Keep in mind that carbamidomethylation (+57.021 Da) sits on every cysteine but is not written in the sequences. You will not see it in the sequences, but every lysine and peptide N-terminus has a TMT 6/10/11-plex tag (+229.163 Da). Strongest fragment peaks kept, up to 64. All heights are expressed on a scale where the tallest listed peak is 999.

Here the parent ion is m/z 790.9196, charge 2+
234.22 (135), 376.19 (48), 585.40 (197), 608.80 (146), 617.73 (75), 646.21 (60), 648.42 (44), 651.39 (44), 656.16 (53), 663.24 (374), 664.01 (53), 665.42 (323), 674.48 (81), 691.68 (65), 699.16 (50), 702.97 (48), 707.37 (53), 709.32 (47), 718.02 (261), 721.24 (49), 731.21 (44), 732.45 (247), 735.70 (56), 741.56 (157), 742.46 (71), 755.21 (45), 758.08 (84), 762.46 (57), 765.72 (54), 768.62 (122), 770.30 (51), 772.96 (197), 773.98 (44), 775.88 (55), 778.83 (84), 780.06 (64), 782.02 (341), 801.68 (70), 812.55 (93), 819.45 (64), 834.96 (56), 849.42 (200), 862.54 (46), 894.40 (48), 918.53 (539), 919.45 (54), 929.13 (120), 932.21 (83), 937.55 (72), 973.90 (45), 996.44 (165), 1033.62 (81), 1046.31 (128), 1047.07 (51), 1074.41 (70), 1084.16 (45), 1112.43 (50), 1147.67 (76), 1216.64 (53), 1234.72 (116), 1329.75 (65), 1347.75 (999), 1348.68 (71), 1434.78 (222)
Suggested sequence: ELLFSVDNSISQ
Certainty: confident
Other possibilities: none
Theoretical neutral mass: 1579.8296 Da; Matched intensity: 54%; Bonds covered: 9 of 11; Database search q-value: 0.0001; Protein: Fructose-bisphosphate aldolase B (Aldob, P00884); Neutral mass: 1579.825 Da; Cleavage: one end was not made by the enzyme
Peak identities:
1347.75	b10
918.53	b6
663.24	y6
782.02	p-H2O^2+
732.45	b4
1434.78	b11
849.42	y8
585.40	b3
996.44	y9
234.22	y2
1234.72	b9
1033.62	b7
1147.67	b8
1348.68	b10 iso1
1329.75	b10-H2O
819.45	b5
646.21	y6-NH3
762.46	y7
919.45	b6 iso1
1216.64	b9-H2O

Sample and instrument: The sample analysed here came from Rattus norvegicus. The sample: strain: Han Wistar (RjHan:WI); time: 12 weeks on diet; diet: CDAA and CSAA animals mixed in one TMT plex. Protease for the digest: trypsin. Acquisition: CID on Orbitrap Fusion Lumos. The fragment scans are low resolution (about ±0.5 m/z).